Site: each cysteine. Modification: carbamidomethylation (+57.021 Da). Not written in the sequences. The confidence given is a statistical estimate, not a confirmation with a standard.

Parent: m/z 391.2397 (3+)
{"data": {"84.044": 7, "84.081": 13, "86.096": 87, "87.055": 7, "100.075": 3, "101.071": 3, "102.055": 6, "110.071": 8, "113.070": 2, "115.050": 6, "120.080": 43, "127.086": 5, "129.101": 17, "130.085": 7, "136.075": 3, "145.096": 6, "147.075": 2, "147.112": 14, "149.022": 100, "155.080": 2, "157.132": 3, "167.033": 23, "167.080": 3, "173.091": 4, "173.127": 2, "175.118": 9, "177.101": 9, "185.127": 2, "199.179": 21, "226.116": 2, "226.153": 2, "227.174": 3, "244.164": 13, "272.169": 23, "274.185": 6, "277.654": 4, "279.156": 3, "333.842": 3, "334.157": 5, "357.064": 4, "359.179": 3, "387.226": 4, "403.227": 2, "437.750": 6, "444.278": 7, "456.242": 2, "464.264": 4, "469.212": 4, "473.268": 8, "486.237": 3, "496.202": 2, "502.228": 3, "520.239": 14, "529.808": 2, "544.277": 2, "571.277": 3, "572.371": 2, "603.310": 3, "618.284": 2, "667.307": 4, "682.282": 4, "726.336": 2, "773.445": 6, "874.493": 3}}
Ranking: {"LIATSNKPTVK": 0.99}
PTMs: none; Calculated mass: 1170.6972 Da; Bond coverage: 7 of 10; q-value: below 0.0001; Measured neutral mass: 1170.697 Da
Interpreted peaks: 147.112 is y1 | 444.278 is y4 | 572.371 is y5 | 773.445 is y7 | 387.226 is y7 2+ | 874.493 is y8 | 437.750 is y8 2+ | 473.268 is y9 2+ | 529.808 is y10 2+ | 227.174 is b2 | 129.101 is y1-H2O | 130.085 is y1-NH3 | 464.264 is y9-H2O 2+ | 199.179 is a2 | 84.081 is imm(K-NH3) | 86.096 is imm(L/I) | 87.055 is imm(N)

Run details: Sample organism: Sparus aurata. Experimental condition: material: skin mucus; treatment: hypoxia. The enzyme used for digestion was trypsin. The mass spectrometer used for acquisition was Q Exactive.